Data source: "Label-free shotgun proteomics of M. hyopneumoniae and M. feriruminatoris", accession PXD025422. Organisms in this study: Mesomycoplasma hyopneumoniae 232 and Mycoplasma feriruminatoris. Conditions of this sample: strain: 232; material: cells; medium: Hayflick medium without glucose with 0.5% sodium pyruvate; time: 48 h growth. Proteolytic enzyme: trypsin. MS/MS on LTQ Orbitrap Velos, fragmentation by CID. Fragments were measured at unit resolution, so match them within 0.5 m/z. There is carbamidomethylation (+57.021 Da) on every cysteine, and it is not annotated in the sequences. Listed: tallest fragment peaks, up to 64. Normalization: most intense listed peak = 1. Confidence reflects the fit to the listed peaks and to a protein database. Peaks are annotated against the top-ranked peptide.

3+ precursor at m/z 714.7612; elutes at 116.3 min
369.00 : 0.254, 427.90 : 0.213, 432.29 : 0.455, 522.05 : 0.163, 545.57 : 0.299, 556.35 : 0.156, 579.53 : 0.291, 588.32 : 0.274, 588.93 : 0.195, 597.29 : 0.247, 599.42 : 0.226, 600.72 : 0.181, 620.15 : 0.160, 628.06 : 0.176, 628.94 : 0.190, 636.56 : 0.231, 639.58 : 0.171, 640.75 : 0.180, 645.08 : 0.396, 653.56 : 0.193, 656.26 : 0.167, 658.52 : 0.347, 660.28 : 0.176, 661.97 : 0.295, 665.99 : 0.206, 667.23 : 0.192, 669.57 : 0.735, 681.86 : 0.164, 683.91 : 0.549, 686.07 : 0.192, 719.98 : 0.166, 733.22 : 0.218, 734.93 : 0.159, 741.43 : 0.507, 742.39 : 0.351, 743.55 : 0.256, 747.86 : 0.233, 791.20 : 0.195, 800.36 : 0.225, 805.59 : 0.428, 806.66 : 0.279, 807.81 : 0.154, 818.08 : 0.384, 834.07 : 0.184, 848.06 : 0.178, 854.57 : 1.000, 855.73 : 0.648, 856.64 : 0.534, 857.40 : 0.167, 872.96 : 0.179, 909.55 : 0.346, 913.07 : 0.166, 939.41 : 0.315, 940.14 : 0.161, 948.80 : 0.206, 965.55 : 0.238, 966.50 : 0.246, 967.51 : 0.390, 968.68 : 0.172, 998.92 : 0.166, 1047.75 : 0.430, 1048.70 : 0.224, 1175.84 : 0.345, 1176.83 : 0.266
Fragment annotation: y4 432.29, y5 545.57, y6 658.52, y7 805.59, y9 1047.75, y10 1175.84, y10²⁺ 588.32, y11²⁺ 645.08, b7 741.43, b8 854.57, b8²⁺ 427.90, b9 967.51, b12²⁺ 669.57, b18²⁺ 998.92, y7 iso1 806.66, b8 iso1 855.73, b9 iso1 968.68, y9 iso1 1048.70, y10 iso1 1176.83
First choice: RIVSVGELLQNQFLIALTK
Estimated probability: 0.99
Close rivals: none in contention
Theoretical neutral mass: 2141.2572 Da
Precursor mass error: +2.1 ppm
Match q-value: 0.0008
Precursor neutral mass: 2141.262 Da
Order not fixed by the main ion series: R1-E7, N11-Q12, A16-T18